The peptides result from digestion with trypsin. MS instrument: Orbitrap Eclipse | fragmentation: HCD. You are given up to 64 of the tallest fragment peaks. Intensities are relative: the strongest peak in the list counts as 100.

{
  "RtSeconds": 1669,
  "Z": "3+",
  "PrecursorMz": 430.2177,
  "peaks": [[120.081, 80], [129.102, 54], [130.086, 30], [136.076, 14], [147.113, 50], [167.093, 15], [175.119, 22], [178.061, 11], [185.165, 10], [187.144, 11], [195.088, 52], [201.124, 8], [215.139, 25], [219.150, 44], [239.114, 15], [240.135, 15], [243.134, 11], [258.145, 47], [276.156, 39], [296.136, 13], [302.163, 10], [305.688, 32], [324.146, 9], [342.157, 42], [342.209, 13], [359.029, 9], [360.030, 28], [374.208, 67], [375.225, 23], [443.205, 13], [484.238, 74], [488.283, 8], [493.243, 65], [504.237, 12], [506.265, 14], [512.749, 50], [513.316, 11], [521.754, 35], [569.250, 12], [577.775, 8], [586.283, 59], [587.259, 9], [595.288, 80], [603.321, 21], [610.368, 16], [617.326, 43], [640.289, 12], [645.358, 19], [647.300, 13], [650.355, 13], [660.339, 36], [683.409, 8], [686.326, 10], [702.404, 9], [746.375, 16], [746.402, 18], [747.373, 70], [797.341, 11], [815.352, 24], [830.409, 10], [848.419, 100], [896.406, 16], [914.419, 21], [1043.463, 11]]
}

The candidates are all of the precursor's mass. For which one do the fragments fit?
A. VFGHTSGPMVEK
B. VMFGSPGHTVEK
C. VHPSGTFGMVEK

(A)
Ion types: b and y; matched: 14 for A, 5 for B and 6 for C.

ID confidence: confident
Assignments: 120.081 (immonium F); 129.102 (y1-H2O+); 130.086 (y1-NH3+); 147.113 (y1+); 167.093 (internal GH-CO); 195.088 (internal GH); 219.150 (a2+); 239.114 (internal HT); 258.145 (y2-H2O+); 276.156 (y2+); 296.136 (internal GHT); 302.163 (y5++); 342.157 (internal FGH); 375.225 (y3+); 443.205 (internal FGHT); 484.238 (y9-H2O++); 493.243 (y9++); 506.265 (y4+); 512.749 (y10-H2O++); 521.754 (y10++); 595.288 (y11++); 603.321 (y5+); 660.339 (y6+); 686.326 (b7+); 747.373 (y7+); 830.409 (y8-H2O+); 848.419 (y8+); 896.406 (b9-H2O+); 914.419 (b9+)